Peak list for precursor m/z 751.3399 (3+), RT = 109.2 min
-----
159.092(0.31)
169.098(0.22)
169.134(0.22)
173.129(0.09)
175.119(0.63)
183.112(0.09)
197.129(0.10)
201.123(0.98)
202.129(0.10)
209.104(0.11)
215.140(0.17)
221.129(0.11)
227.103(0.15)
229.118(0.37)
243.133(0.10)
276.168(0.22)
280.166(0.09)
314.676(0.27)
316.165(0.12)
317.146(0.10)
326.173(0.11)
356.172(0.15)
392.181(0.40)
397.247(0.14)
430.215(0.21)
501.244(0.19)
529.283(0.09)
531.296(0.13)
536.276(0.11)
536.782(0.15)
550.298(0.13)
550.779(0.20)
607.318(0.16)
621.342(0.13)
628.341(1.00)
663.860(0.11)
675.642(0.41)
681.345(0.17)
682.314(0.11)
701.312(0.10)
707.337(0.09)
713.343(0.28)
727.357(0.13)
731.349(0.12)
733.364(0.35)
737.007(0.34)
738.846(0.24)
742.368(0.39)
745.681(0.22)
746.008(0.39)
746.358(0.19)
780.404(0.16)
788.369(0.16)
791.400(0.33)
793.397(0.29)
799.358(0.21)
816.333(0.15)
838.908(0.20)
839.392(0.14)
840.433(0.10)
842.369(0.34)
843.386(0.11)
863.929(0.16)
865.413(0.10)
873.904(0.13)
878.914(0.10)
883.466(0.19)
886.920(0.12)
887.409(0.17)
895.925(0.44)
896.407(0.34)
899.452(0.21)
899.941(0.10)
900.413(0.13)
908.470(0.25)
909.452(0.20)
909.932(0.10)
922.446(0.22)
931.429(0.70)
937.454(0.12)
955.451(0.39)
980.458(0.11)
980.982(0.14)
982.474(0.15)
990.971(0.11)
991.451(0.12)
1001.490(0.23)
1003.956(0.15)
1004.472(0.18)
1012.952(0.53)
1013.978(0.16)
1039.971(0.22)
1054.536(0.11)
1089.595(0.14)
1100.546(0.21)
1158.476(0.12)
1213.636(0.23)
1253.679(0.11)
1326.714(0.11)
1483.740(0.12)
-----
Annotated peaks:
- Imm-W, 159.09
- y1, 175.12
- b2, 209.10
- y2, 276.17
- b3, 356.17
- b6, 681.35
- precursor-NH3+++, 745.68
- b7, 780.40
- y6, 816.33
- y7-CH4SO, 865.41
- y14++, 900.41
- b8, 908.47
- b15++, 931.43
- y9, 1158.48
Peptide call: AHFPLDVQWNDLDYM[Oxidation]DTR
Est. probability: 90%
PTMs: oxidation on M15
Calculated mass: 2251.0004 Da
Share of listed intensity explained: 16%
Precursor neutral mass: 2250.998 Da
Order not fixed by the main ion series: A1-H2, L5-D6, N10-L12, D13-M15

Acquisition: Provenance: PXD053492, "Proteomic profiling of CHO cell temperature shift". Origin (species): Cricetulus griseus. Experimental condition: strain: CHO-K1 (monoclonal antibody producing); material: cells; medium: SFM-II; treatment: 37 °C (no shift). Digestion protease: trypsin. Note that the data were acquired on Orbitrap Eclipse with HCD fragmentation.